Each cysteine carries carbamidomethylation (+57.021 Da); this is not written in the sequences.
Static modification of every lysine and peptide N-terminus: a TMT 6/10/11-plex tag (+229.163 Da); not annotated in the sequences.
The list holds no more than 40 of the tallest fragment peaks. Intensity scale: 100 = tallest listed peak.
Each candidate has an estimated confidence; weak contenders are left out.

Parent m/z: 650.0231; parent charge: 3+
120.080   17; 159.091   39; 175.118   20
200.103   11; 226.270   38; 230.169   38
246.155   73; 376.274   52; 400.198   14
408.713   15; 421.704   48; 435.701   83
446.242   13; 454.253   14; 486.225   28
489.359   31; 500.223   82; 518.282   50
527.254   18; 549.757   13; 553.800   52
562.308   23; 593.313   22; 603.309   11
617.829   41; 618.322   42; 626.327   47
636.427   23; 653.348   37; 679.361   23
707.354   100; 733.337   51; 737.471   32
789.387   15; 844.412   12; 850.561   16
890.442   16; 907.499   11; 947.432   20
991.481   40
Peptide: LCN(+0.98)DHEVLTFIK, probability 0.95
Modifications: deamidation on N3; Elemental formula: C82[13C]8H144N18[15N]2O25S; Calculated mass: 1947.0541 Da; Intensity explained: 33%; Bond coverage: 8 of 11; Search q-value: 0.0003; Neutral mass: 1947.047 Da; Order not fixed by the main ion series: L1-D4
Fragment assignments:
120.08  imm. F
230.17  whole tag
376.27  y1
435.70  b5 2+
489.36  y2
500.22  b6 2+
549.76  b7 2+
636.43  y3
733.34  b4
737.47  y4
850.56  y5

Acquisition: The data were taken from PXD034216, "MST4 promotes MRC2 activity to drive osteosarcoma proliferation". The biological source of the sample is Homo sapiens. The sample: strain: SaOS-2; material: osteosarcoma cells; tmt mix: MST4 overexpression and empty vector control, three replicates each. Digestion enzyme: trypsin. The fragmentation method was HCD, and the measurements were made on Orbitrap Fusion.